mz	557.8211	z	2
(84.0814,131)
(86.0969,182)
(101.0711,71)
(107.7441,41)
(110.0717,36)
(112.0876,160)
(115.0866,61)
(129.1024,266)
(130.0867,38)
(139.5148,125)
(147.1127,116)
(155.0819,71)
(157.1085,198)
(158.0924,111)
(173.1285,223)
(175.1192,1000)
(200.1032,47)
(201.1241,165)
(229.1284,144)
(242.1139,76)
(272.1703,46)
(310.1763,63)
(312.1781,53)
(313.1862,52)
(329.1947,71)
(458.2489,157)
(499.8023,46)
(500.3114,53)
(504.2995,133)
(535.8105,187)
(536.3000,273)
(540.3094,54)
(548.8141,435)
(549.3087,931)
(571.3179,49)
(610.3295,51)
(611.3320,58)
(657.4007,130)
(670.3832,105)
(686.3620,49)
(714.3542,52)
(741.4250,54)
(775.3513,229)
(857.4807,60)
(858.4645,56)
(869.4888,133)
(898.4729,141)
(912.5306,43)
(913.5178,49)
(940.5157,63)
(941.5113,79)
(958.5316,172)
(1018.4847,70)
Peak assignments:
ion	m/z
y1	175.1192
y6	657.4007
y8	857.4807
y9	958.5316
b3	329.1947
b5	571.3179
b6	670.3832
b7	741.4250
b8	869.4888
b9	940.5157
y1-H2O	157.1085
y1-NH3	158.0924
y2-NH3	229.1284
y9-NH3	941.5113
a9	912.5306
p-H2O^2	548.8141
p-NH3^2	549.3087
int(AQ)	200.1032
imm. L/I	86.0969
imm. Q	101.0711
imm. R-NH3	112.0876
Putative peptide: RTAELVAQAR - high, 99%
Modifications: none
Elemental formula: C46H83N17O15
Theoretical neutral mass: 1113.6255 Da
Backbone bonds with an ion: 9 of 9
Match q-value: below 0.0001
Protein: 4-hydroxy-tetrahydrodipicolinate reductase (dapB, Q0RDT3)

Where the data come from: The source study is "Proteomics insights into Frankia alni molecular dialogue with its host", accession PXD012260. Organism of origin: Frankia alni ACN14a. Conditions of this sample: strain: ACN14a. Protease for the digest: trypsin. Run on Q Exactive.